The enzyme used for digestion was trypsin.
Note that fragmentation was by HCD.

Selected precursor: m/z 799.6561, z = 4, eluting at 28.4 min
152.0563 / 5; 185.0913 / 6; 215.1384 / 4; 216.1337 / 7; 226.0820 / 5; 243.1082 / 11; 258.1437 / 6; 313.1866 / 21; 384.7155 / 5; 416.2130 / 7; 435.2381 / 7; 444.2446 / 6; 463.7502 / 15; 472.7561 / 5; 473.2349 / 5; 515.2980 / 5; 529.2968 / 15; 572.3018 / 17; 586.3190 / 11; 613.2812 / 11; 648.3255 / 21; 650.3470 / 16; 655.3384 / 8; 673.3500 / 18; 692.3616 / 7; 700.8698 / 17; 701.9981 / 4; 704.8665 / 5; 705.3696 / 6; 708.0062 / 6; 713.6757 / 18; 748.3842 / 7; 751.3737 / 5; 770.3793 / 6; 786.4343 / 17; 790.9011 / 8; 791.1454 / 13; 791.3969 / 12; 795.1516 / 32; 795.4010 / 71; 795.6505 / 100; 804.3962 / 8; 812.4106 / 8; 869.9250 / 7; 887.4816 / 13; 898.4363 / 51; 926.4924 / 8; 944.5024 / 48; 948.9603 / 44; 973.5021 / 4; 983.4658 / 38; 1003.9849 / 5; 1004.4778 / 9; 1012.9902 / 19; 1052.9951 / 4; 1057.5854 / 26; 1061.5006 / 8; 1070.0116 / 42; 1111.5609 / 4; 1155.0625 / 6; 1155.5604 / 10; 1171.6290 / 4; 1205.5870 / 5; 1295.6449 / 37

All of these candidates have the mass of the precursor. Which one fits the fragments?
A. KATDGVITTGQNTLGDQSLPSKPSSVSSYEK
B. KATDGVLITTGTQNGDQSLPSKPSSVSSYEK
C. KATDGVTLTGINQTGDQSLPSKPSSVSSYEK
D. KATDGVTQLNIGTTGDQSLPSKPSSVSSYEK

Answer: C (KATDGVTLTGINQTGDQSLPSKPSSVSSYEK). Matched b and y ions by option: 23 for A, 18 for B, 33 for C and 17 for D.

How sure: 0.99
Ion assignments:
185.0913: PS internal
215.1384: TL internal
216.1337: SK internal
243.1082: NQ internal
258.1437: y2-H2O
313.1866: PSK internal
384.7155: b8-H2O++
416.2130: b4
435.2381: b9-H2O++
444.2446: b9++
463.7502: b10-H2O++
472.7561: b10++
473.2349: b5
529.2968: b11++
572.3018: b6
586.3190: b12++
613.2812: y5
648.3255: y12++
650.3470: b13++
655.3384: b7-H2O
673.3500: b7
692.3616: b14-NH3++
700.8698: b14++
704.8665: y13++
705.3696: y13++ isotope
713.6757: y20+++
748.3842: y14++
751.3737: y21+++
770.3793: y22+++
786.4343: b8
795.1516: parent-H2O++++
795.4010: parent-NH3++++
795.6505: parent-NH3++++ isotope
812.4106: y15++
869.9250: y16++
887.4816: b9
898.4363: y17++
926.4924: b10-H2O
944.5024: b10
948.9603: y18++
983.4658: y9
1003.9849: y19-H2O++
1004.4778: y19-NH3++
1012.9902: y19++
1057.5854: b11
1061.5006: y20-NH3++
1070.0116: y20++
1111.5609: y10
1155.0625: y22++
1155.5604: y22++ isotope
1171.6290: b12
1205.5870: y23++
1295.6449: y12